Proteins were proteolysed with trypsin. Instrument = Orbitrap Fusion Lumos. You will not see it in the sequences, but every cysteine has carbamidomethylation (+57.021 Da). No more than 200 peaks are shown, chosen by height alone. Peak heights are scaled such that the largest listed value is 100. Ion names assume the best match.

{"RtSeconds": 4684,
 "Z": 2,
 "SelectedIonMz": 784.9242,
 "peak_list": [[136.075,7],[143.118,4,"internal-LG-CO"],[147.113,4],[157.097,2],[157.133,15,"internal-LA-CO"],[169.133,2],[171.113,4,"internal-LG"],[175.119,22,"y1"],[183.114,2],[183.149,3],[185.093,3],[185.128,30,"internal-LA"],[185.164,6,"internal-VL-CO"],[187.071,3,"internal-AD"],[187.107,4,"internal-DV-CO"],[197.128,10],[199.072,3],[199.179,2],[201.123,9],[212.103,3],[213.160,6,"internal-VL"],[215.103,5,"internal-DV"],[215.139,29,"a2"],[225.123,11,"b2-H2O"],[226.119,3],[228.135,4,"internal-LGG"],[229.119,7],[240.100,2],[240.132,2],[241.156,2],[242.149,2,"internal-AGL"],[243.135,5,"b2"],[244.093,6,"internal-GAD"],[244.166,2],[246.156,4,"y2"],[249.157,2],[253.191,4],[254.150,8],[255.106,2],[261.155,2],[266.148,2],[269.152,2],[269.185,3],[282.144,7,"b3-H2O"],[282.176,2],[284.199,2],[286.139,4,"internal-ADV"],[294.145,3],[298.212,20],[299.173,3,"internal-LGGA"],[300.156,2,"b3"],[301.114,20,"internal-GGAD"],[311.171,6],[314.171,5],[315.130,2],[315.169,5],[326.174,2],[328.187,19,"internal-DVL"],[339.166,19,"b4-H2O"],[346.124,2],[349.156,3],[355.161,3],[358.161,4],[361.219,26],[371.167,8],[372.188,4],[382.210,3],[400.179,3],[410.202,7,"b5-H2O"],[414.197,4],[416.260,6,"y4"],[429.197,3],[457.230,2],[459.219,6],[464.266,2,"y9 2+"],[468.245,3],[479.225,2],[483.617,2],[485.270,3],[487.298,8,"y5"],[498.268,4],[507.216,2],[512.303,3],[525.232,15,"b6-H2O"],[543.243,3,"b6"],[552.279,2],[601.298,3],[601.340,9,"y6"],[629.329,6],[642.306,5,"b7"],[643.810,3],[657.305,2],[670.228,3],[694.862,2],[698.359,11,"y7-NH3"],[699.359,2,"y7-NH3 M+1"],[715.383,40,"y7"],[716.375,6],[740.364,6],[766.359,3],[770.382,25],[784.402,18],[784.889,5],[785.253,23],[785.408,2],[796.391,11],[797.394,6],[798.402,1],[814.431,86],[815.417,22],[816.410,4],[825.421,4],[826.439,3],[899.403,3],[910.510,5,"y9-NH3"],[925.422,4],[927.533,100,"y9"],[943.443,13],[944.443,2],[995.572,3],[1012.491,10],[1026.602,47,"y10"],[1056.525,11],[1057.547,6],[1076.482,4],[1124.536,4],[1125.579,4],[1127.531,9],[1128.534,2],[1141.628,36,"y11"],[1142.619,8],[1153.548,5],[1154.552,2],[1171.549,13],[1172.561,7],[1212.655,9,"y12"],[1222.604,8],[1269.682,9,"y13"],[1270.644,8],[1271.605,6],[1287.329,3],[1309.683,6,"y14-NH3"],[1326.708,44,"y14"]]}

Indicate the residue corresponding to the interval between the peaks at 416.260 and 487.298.
Taking the difference yields 71.038, in agreement with alanine (A), residue mass 71.037.

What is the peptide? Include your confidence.
1) ELGGADVLVNNAGLAR - 99%